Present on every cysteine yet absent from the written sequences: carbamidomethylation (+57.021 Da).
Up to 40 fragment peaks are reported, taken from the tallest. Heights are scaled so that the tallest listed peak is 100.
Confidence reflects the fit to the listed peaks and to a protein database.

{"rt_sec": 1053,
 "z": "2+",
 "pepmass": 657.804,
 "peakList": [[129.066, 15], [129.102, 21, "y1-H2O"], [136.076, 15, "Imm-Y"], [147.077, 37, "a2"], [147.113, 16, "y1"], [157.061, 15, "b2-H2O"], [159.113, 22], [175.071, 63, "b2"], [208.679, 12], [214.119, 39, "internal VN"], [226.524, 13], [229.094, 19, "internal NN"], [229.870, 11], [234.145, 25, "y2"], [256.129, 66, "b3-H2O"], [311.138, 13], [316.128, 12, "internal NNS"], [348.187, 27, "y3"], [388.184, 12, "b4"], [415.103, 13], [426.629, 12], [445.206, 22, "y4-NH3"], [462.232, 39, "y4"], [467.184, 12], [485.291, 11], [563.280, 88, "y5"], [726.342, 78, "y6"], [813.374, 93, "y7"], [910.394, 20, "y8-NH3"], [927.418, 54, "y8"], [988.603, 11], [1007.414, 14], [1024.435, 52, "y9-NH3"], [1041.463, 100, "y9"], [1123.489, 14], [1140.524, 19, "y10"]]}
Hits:
1) SSVNNSYTNNSK, 90%
Theoretical neutral mass: 1313.5848 Da
Bond coverage: 10 of 11
Residues the ladder does not order: none

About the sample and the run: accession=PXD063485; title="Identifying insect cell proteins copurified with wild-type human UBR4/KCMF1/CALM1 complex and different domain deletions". Sample organism: Trichoplusia ni. Experimental condition: strain: High Five cells; material: purified recombinant human UBR4/KCMF1/CALM1 complex with copurified insect proteins; extract: HisTrap affinity and size-exclusion purification. Proteolysis: trypsin. Acquisition details: instrument Orbitrap Exploris 480, fragmentation HCD.